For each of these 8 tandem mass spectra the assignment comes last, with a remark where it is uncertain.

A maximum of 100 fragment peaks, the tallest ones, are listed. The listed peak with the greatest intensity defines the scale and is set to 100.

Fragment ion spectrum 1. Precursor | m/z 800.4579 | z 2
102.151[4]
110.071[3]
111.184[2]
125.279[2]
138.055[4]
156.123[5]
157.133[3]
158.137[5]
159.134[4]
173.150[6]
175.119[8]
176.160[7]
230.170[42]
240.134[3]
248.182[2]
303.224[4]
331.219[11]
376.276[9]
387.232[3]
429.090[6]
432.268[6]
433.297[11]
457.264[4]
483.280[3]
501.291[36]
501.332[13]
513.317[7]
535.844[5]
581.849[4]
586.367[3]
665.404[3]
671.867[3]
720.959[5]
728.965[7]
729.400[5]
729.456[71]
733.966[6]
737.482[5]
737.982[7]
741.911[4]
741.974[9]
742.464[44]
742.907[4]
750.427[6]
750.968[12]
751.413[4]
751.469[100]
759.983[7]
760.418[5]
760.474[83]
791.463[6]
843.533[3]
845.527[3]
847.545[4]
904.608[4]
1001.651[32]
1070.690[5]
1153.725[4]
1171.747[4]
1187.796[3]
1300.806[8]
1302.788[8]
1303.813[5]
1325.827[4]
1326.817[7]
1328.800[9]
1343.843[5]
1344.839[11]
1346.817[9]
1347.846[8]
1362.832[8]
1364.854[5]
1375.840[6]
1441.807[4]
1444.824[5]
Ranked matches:
- (tmt)-TTS(ph)PNK(tmt)GK(tmt) [high]
PTMs: a TMT 6/10/11-plex tag on the N-terminus, phosphorylation on S3, a TMT 6/10/11-plex tag on K6 and a TMT 6/10/11-plex tag on K8
Monoisotopic mass: 1598.9002 Da
Matched intensity: 37%
Cleavages seen: 6 of 7
Order not shown by the fragments: N5-K6
Matched peaks: 751.469 is precursor-H3PO4 2+, 230.170 is cleaved tag, 501.291 is b3-H3PO4, 1001.651 is y5, 501.332 is y5 2+, 331.219 is b1, 433.297 is y2, 376.276 is y1, 432.268 is b2, 791.463 is precursor-H2O 2+, 535.844 is y6-H3PO4 2+, 1070.690 is y6-H3PO4, 303.224 is a1, 904.608 is y4, 586.367 is y7-H3PO4 2+

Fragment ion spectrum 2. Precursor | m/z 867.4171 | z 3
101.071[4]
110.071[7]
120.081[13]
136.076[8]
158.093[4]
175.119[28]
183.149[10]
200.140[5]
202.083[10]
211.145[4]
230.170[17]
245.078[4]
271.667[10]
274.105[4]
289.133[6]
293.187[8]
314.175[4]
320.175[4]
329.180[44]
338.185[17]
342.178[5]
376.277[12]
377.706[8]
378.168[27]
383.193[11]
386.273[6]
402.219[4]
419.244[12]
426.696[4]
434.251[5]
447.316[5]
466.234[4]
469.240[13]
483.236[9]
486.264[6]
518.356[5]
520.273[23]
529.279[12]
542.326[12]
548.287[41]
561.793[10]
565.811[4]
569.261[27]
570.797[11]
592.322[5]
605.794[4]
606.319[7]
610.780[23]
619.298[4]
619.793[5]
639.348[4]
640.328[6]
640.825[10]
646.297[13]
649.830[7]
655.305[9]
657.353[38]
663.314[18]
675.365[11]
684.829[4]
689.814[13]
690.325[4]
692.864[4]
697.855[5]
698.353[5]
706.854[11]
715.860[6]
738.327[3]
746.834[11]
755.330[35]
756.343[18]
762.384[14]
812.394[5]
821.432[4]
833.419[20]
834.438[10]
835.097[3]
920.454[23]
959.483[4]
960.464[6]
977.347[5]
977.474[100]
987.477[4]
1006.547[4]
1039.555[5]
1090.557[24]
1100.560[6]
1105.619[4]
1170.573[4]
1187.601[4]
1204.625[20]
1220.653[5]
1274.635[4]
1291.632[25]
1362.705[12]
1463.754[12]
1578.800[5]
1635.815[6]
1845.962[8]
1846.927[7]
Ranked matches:
- (tmt)-RSS(ph)DPLGDTASNLGSAVDELMR [low]
- (tmt)-RS(ph)SDPLGDTASNLGSAVDELMR [low]
These differ only in where the modification sits.
Matched peaks (best match): 977.474 is y9, 329.180 is b4-H3PO4 2+, 548.287 is y4, 657.353 is b4-H3PO4, 755.330 is b4, 175.119 is y1, 569.261 is b8 2+, 378.168 is b4 2+, 1291.632 is y12, 1090.557 is y10, 920.454 is y8, 520.273 is b8-H3PO4 2+, 610.780 is b9-H2O 2+, 833.419 is y7, 663.314 is y5, 230.170 is cleaved tag, 762.384 is y6, 689.814 is b11-H2O 2+, 542.326 is b3-H3PO4, 419.244 is y3, 570.797 is b9-H3PO4 2+, 746.834 is b12-H2O 2+, 706.854 is b12-H3PO4 2+, 383.193 is internal DPLG, 271.667 is b3-H3PO4 2+, 183.149 is internal PL-CO, 202.083 is internal SN, 483.236 is b6 2+, 655.305 is b10 2+, 377.706 is b5-H3PO4 2+, 649.830 is b11-H3PO4 2+, 606.319 is b10-H3PO4 2+, 386.273 is b1, 289.133 is y2-NH3, 434.251 is b6-H3PO4 2+, 426.696 is b5 2+, 245.078 is internal DE, 274.105 is internal GDT, 158.093 is y1-NH3, 402.219 is y3-NH3, 211.145 is internal PL

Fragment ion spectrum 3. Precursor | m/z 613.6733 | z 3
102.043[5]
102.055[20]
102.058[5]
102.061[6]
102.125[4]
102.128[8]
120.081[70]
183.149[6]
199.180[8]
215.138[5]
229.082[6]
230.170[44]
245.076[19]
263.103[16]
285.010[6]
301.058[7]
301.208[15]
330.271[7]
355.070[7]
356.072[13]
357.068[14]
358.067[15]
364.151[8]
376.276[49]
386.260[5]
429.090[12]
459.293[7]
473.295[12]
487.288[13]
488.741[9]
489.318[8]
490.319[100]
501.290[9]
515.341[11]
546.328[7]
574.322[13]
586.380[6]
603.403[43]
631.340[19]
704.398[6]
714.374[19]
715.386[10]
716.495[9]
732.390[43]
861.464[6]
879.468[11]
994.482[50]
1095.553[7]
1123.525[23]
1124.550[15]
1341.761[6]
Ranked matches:
- (tmt)-AWSGTFDELLNK(tmt) [high]
PTMs: a TMT 6/10/11-plex tag on the N-terminus and a TMT 6/10/11-plex tag on K12
Monoisotopic mass: 1837.9980 Da
Matched intensity: 73%
Cleavages seen: 10 of 11
Order not shown by the fragments: F6-D7
Matched peaks: 490.319 is y2, 120.081 is imm F, 994.482 is b7, 376.276 is y1, 230.170 is cleaved tag, 732.390 is b5, 603.403 is y3, 1123.525 is b8, 102.055 is imm E, 714.374 is b5-H2O, 631.340 is b4, 245.076 is internal DE, 263.103 is internal FD, 301.208 is b1, 487.288 is b2, 574.322 is b3, 473.295 is y2-NH3, 716.495 is y4, 364.151 is internal TFD, 459.293 is a2, 546.328 is a3, 586.380 is y3-NH3, 704.398 is a5

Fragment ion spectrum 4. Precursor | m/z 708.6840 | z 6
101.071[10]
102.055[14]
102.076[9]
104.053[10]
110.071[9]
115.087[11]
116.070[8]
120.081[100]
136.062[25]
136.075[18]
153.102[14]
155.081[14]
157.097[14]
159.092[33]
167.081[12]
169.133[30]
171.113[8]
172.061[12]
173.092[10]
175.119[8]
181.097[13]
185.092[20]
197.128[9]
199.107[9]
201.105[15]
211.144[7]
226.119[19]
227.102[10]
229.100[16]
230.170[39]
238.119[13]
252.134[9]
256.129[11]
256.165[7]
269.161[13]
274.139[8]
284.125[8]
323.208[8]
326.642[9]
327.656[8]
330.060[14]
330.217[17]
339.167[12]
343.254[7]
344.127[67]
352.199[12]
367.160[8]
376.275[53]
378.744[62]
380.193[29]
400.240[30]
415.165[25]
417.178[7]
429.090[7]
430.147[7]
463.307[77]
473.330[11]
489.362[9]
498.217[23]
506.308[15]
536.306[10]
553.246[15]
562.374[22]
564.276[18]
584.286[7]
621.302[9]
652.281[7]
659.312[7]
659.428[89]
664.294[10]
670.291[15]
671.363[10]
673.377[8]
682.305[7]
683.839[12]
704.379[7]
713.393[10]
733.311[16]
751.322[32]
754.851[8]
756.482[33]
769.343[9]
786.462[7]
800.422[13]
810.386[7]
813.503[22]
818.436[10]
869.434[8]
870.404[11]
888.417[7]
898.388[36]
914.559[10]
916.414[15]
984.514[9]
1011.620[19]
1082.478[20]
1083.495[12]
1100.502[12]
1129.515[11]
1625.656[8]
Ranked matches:
- (tmt)-TS(ph)PSSFPSPGPQPSGPSWTATFDPVPMDAPTGPPVSK(tmt) [fairly high]
PTMs: a TMT 6/10/11-plex tag on the N-terminus, phosphorylation on S2 and a TMT 6/10/11-plex tag on K37
Monoisotopic mass: 4246.0376 Da
Matched intensity: 73%
Cleavages seen: 14 of 36
Order not shown by the fragments: T1-S2, P3-S4, P7-S8, P9-V25, P26-A29
Matched peaks: 120.081 is imm F, 659.428 is y4, 463.307 is y2, 344.127 is internal PMD, 378.744 is y5 2+, 376.275 is y1, 230.170 is cleaved tag, 898.388 is b6-H2O, 756.482 is y5, 159.092 is imm W, 751.322 is b5-H2O, 169.133 is internal PV-CO, 400.240 is b2-H3PO4, 380.193 is internal PGPQ, 415.165 is internal PMDA, 498.217 is b2, 562.374 is y3, 813.503 is y6, 185.092 is internal PS, 1082.478 is b8-H2O, 1011.620 is y8, 226.119 is internal PQ, 564.276 is internal PSPGPQ, 330.217 is y4 2+, 229.100 is internal PM, 916.414 is b6, 201.105 is internal PM-CO, 506.308 is y8 2+, 155.081 is internal PG, 157.097 is internal PS-CO, 238.119 is internal PTG-H2O, 181.097 is internal PT-H2O, 167.081 is internal PS-H2O, 339.167 is internal PSPG, 1100.502 is b8, 256.129 is internal PTG, 101.071 is imm Q, 173.092 is internal TA, 104.053 is imm M, 713.393 is y12 2+, 664.294 is b4-H2O, 671.363 is b5-H3PO4, 914.559 is y7, 818.436 is b6-H3PO4, 197.128 is internal PV, 769.343 is b5, 984.514 is y17-NH3 2+, 199.107 is internal PT, 252.134 is internal PGP, 284.125 is internal DAP, 274.139 is internal TAT, 171.113 is internal PT-CO, 682.305 is b4, 704.379 is y12-H2O 2+

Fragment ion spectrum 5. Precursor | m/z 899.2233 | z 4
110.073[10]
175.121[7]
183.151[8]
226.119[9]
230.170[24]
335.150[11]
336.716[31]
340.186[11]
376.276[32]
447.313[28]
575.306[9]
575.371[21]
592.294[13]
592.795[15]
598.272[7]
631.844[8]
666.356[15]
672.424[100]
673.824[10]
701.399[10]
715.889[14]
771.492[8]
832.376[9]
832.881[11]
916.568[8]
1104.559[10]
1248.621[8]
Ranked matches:
- (tmt)-RLS(ph)VQGQAISVVGSQSTMSPLEEEVPQAK(tmt) [low]
- (tmt)-RLSVQGQAISVVGSQSTMS(ph)PLEEEVPQAK(tmt) [very low]
These differ only in where the modification sits.
Matched peaks (best match): 672.424 is y4, 376.276 is y1, 336.716 is y4 2+, 447.313 is y2, 230.170 is cleaved tag, 575.371 is y3, 666.356 is b3, 715.889 is b11-H2O 2+, 340.186 is internal PLE, 1104.559 is b19-H2O 2+, 575.306 is b8 2+, 226.119 is internal PQ, 771.492 is y5, 631.844 is b9 2+, 598.272 is internal PLEEE

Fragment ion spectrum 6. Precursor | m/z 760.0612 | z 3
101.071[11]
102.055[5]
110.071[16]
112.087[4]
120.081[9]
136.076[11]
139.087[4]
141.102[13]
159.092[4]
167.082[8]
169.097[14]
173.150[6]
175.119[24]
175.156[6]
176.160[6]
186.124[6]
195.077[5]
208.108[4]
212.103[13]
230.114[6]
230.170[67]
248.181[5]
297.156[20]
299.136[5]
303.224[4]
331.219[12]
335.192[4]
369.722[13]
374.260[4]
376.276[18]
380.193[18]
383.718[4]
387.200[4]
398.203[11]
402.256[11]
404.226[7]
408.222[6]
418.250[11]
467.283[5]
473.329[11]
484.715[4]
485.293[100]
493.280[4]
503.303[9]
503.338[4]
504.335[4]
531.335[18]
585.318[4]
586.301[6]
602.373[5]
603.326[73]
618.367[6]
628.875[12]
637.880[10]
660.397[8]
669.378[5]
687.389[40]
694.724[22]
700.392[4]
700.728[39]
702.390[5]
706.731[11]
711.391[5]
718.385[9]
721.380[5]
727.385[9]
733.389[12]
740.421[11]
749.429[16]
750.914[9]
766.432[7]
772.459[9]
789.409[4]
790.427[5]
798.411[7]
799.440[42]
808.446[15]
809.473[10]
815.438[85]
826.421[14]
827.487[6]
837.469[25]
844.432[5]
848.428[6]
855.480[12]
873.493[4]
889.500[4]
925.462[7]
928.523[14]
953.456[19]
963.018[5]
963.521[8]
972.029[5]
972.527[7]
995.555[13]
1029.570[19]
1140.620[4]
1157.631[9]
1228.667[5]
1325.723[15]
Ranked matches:
- (tmt)-STLSS(ph)PAPAQTLPNSITQR [high]
PTMs: a TMT 6/10/11-plex tag on the N-terminus and phosphorylation on S5
Monoisotopic mass: 2277.1569 Da
Matched intensity: 35%
Cleavages seen: 12 of 18
Order not shown by the fragments: S1-T2, S5-A7, N14-I16, T17-Q18
Matched peaks: 815.438 is y7, 230.170 is cleaved tag, 687.389 is b5-H3PO4, 175.119 is y1, 297.156 is internal PAQ, 1029.570 is y9, 953.456 is b7, 531.335 is b3, 1325.723 is y12, 928.523 is y8, 855.480 is b7-H3PO4, 418.250 is b2, 101.071 is imm Q, 398.203 is internal PAQT, 1157.631 is y10, 718.385 is y6, 404.226 is y3, 798.411 is y7-NH3, 925.462 is a7, 408.222 is y7 2+, 618.367 is b4, 299.136 is internal PNS, 1228.667 is y11, 112.087 is imm R-NH3, 387.200 is y3-NH3, 503.338 is a3

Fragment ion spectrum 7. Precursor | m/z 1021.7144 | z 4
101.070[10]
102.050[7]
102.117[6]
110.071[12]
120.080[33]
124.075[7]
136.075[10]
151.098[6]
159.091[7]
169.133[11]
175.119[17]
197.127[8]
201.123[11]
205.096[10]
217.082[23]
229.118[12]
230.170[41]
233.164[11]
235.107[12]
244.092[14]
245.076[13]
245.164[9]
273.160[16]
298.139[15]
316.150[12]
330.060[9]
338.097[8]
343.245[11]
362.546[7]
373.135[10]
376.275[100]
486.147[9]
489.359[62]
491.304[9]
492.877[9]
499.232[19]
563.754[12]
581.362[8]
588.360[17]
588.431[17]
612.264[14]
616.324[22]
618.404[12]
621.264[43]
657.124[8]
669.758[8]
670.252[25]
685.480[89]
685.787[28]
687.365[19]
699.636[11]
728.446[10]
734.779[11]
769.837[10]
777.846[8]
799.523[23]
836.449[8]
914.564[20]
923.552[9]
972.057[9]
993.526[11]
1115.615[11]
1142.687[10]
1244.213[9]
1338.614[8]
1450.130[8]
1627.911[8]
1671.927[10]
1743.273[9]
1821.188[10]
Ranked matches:
- (tmt)-TGGGGGAS(ph)GS(ph)DEDEVSEVESFILDQEDLDNPVLK(tmt) [low]
Matched peaks: 376.275 is y1, 685.480 is y4, 489.359 is y2, 230.170 is cleaved tag, 120.080 is imm F, 799.523 is y5, 616.324 is b6, 687.365 is b7, 588.431 is y3, 298.139 is internal EVS-H2O, 316.150 is internal EVS, 343.245 is y4 2+, 101.070 is imm Q, 373.135 is internal DQE

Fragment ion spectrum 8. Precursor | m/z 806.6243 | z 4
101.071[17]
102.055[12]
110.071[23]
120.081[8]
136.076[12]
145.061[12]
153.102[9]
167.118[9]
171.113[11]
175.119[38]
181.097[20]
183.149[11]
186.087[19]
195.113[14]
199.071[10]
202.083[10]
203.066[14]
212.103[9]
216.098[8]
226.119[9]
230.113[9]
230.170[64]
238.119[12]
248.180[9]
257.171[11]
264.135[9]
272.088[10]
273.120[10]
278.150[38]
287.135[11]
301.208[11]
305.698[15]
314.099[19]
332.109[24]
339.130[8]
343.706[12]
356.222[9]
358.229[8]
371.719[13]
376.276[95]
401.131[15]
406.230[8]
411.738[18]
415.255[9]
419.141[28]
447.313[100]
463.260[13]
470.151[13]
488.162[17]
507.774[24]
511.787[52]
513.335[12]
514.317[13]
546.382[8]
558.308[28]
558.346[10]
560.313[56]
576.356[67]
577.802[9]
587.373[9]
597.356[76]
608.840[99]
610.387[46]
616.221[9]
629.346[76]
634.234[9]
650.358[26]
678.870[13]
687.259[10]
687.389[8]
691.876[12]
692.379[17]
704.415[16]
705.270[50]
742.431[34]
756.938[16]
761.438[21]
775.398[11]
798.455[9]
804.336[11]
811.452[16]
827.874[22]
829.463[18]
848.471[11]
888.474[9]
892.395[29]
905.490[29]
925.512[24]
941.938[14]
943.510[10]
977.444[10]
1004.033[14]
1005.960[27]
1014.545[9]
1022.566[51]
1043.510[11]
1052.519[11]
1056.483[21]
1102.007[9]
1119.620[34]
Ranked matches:
- (tmt)-AEGAALSNATGAVESTSQAGDRGSVS(ph)SYDR [very low]
- (tmt)-AEGAALSNATGAVESTSQAGDRGSVSS(ph)YDR [very low]
- (tmt)-AEGAALSNATGAVES(ph)TSQAGDRGSVSSYDR [very low]
- (tmt)-AEGAALSNATGAVESTS(ph)QAGDRGSVSSYDR [very low]
These differ only in where the modification sits.
Matched peaks (best match): 629.346 is b5, 230.170 is cleaved tag, 175.119 is y1, 742.431 is b6, 892.395 is y17-H3PO4 2+, 558.308 is b4, 1005.960 is y20-H3PO4 2+, 827.874 is y16-H3PO4 2+, 1056.483 is y21-H3PO4 2+, 829.463 is b7, 101.071 is imm Q, 811.452 is b7-H2O, 941.938 is y18-H3PO4 2+, 102.055 is imm E, 136.076 is imm Y, 301.208 is b1, 273.120 is y2-NH3, 943.510 is b8, 977.444 is y19-H3PO4 2+, 1014.545 is b9

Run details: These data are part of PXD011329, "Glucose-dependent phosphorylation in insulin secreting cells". Organism of origin: Rattus norvegicus. Protease used: trypsin. These spectra were measured on LTQ Orbitrap Elite.